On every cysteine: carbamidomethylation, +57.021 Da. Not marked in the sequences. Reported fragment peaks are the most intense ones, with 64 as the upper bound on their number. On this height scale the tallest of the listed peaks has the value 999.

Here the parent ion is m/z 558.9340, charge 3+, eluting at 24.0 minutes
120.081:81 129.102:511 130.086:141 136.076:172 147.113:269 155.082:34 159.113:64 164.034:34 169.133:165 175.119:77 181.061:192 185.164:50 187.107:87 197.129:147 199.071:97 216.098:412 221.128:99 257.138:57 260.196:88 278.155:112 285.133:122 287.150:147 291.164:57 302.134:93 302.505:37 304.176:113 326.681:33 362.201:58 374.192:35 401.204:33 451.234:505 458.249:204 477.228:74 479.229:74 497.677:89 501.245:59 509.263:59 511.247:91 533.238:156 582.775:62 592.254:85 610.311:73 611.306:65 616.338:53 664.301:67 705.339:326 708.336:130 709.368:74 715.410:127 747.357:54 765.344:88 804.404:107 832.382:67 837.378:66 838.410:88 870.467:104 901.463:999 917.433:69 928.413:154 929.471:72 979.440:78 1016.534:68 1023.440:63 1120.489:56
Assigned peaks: 120.081 is immonium F; 129.102 is y1-H2O; 130.086 is y1-NH3; 147.113 is y1; 278.155 is b5++; 287.150 is b2-NH3; 304.176 is b2; 326.681 is b6++; 458.249 is b4; 479.229 is y4; 708.336 is y6; 709.368 is b7; 837.378 is y7; 838.410 is b8; 1023.440 is y9; 1120.489 is y10
Suggested sequence: FRPGPPGEETQCATK
Est. probability: 0.99
Modified residues: only the fixed ones | Formula: C71H111N21O24S | Theoretical neutral mass: 1673.7832 Da | Precursor error: -1.8 ppm | Source protein: Ribosomal RNA-processing protein 43 (100115773, A0A7M7G1S4) | Residues whose order the peaks leave open: F1-R2, P3-G4, T10-Q11, C12-T14
Probable second peptide in the scan: SQPVLDDASGK, 2+, precursor 558.78. Ions: 216.098 is b2; 291.164 is y3; 362.201 is y4; 477.228 is y5; 592.254 is y6; 705.339 is y7; 804.404 is y8; 901.463 is y9

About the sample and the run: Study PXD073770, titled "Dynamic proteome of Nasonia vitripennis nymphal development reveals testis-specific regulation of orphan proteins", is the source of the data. Species: Nasonia vitripennis. The proteins were cleaved with trypsin. Data acquired on Q Exactive HF.